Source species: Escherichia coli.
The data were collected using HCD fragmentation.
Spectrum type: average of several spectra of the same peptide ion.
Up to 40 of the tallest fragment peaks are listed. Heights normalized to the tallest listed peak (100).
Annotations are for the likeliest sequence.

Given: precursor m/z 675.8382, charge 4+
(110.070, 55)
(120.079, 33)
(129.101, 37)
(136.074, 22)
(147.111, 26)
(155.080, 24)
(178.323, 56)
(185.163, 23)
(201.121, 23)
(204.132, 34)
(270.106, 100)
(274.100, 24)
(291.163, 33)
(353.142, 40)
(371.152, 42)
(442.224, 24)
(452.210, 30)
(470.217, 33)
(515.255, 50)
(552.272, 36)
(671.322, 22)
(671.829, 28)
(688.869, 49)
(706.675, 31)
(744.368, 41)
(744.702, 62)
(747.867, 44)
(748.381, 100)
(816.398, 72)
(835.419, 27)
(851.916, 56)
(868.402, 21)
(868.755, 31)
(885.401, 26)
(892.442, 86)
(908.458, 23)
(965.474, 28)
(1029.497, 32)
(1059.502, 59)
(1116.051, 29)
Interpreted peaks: 110.070 -> H immonium, 120.079 -> F immonium, 129.101 -> y1-H2O, 147.111 -> y1, 155.080 -> b2, 201.121 -> internal TV, 204.132 -> y2, 270.106 -> b3, 274.100 -> internal GDT, 291.163 -> y3, 353.142 -> b4-H2O, 371.152 -> b4, 442.224 -> a5, 452.210 -> b5-H2O, 470.217 -> b5, 515.255 -> y10(2+), 552.272 -> y5, 671.322 -> p-H2O(4+), 706.675 -> y21(3+), 744.368 -> y22(3+), 744.702 -> y22(3+) 13C, 747.867 -> y15(2+), 748.381 -> y7, 816.398 -> y16(2+), 835.419 -> y8, 851.916 -> y17(2+), 885.401 -> b9, 892.442 -> y9, 908.458 -> y18(2+), 965.474 -> y19(2+), 1029.497 -> y10, 1059.502 -> y21(2+), 1116.051 -> y22(2+)
Proposed peptide: PGDTVLGMNLAHGGHLTHGSPVNFSGK
Match confidence: secure
Elemental formula: C117H182N36O36S
Calculated mass: 2699.3238 Da
Intensity explained: 86%
Bonds covered: 18 of 26
From protein: Serine hydroxymethyltransferase (glyA, P0A825)